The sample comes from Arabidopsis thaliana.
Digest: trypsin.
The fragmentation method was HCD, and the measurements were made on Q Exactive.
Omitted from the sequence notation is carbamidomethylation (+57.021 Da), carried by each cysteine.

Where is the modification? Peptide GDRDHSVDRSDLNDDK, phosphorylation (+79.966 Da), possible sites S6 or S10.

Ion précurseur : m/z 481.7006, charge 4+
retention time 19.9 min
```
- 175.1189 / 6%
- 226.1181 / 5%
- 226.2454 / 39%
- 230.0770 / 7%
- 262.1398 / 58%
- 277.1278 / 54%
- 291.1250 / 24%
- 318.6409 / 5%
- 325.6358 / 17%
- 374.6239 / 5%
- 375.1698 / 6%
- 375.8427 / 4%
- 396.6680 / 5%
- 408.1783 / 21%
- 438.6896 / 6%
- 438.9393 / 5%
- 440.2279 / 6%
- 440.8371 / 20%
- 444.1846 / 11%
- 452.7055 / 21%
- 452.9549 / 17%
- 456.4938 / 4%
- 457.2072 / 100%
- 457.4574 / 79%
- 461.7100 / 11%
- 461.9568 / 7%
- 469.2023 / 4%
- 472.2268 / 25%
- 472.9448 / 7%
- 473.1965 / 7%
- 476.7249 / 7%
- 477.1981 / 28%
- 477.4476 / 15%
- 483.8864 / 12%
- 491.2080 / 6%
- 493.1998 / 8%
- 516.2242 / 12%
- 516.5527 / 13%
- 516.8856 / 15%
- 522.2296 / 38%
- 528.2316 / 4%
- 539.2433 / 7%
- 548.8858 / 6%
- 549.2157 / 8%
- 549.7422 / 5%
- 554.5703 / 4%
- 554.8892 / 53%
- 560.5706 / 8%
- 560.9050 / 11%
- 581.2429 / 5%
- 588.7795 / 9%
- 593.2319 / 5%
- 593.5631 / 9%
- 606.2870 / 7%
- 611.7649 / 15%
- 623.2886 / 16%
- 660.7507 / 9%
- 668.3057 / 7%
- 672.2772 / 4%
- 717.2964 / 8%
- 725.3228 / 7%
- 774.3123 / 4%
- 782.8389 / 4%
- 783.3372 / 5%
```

The signal assigned to b6^2+ at 374.6239, y9^2+ at 539.2433 and y10^2+ at 588.7795 is compatible with S6 and not with S10. S6 carries the modification: GDRDHS(+79.97)VDRSDLNDDK.

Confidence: almost certain
Peaks accounted for: 230.0770 (internal ND) | 262.1398 (y2) | 291.1250 (b5^2+) | 325.6358 (b6-H3PO4^2+) | 374.6239 (b6^2+) | 375.1698 (b7-H3PO4^2+) | 438.6896 (y14^4+) | 438.9393 (y14^4+ M+1) | 440.8371 (b11^3+) | 444.1846 (b4) | 457.2072 (parent-H3PO4^4+) | 457.4574 (parent-H3PO4^4+ M+1) | 473.1965 (y4-H2O) | 477.1981 (parent-H2O^4+) | 477.4476 (parent-NH3^4+) | 491.2080 (y4) | 516.5527 (b13^3+) | 516.8856 (b13^3+ M+1) | 539.2433 (y9^2+) | 554.8892 (b14^3+) | 581.2429 (b5) | 588.7795 (y10^2+) | 593.2319 (b15^3+) | 593.5631 (b15^3+ M+1) | 611.7649 (b11-H3PO4^2+) | 623.2886 (y11-H3PO4^2+) | 660.7507 (b11^2+) | 668.3057 (b12-H3PO4^2+) | 672.2772 (y11^2+) | 717.2964 (b12^2+) | 725.3228 (b13-H3PO4^2+) | 774.3123 (b13^2+) | 782.8389 (b14-H3PO4^2+) | 783.3372 (b14-H3PO4^2+ M+1)